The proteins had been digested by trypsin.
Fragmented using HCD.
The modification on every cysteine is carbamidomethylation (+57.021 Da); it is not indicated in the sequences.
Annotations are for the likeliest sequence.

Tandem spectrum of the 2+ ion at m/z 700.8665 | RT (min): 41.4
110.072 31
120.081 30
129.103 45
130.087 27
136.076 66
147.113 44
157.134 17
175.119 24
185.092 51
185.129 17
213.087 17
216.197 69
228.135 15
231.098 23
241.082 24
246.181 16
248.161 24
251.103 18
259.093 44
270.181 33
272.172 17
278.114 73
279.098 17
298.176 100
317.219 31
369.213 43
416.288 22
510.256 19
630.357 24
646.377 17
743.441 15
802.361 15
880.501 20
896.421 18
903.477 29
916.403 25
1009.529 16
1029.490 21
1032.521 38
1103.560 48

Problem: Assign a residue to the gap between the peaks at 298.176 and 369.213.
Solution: Spacing 71.037 -> alanine (A), residue mass 71.037.

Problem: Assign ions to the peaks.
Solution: y1 +K (147.11) | y2 +V (246.18) | y3 +A (317.22) | y4 +V (416.29) | y6 +TE (646.38) | y8 +EQ (903.48) | y9 +E (1032.52) | y10 +A (1103.56) | b2 +(+42.01)-AA (185.09) | b3 +L (298.18) | b4 +A (369.21) | y1-H2O (129.10) | y1-NH3 (130.09) | a3 (270.18) | int. AL-CO (157.13) | int. AL (185.13) | int. TE-H2O (213.09) | int. TE (231.10) | int. EE-H2O (241.08) | int. EE (259.09)

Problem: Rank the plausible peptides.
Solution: (+42.01)-AALAEEQTEVAVK - very high

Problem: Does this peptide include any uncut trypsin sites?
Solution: No site was missed.

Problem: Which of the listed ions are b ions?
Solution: b2, b3 and b4.